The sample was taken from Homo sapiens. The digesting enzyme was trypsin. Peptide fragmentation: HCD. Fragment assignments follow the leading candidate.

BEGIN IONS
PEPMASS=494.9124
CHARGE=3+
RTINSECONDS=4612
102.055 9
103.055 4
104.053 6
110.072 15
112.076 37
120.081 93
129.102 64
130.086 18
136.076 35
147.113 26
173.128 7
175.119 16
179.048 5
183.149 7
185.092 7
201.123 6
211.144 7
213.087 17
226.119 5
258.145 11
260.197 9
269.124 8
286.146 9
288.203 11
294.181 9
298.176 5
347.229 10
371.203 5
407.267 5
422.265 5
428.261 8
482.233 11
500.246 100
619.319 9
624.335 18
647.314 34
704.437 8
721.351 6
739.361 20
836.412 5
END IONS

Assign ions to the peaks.
102.055  a_1
120.081  imm. F
129.102  y_1-H2O
130.086  y_1-NH3
136.076  imm. Y
147.113  y_1
173.128  internal-SL-CO
185.092  internal-PD-CO
201.123  internal-SL
213.087  internal-PD
260.197  y_2
269.124  b_2-NH3
347.229  y_3
371.203  internal-RVD
482.233  b_4-H2O
500.246  b_4
619.319  a_5
624.335  y_6
647.314  b_5
721.351  y_7-H2O
739.361  y_7
836.412  y_8

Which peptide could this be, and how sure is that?
ERVDFPDGGYSLK (99%)